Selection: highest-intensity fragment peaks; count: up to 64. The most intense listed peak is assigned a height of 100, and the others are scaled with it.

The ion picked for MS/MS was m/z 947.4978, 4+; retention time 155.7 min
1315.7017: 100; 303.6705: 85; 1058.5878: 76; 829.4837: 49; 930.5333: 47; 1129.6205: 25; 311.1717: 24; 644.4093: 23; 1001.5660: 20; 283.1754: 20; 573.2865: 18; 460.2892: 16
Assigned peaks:
y_4 460.29
y_6 644.41
y_8 829.48
y_9 930.53
y_10 1001.57
y_11 1058.59
y_12 1129.62
y_14 1315.70
b_4-H2O 311.17
Plausible peptides:
1) ALSGLDSLYSIVQMPGGVPVATMAIGEAGATNAALTALR - 60%

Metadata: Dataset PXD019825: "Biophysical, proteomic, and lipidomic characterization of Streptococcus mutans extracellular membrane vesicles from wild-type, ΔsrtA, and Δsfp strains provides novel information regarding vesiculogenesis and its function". Taxon: Streptococcus mutans serotype C. Sample conditions: material: cytoplasmic membrane; medium: Terleckyj defined medium; genotype: wild type. The digesting enzyme was trypsin. The instrument in this experiment was Q Exactive HF.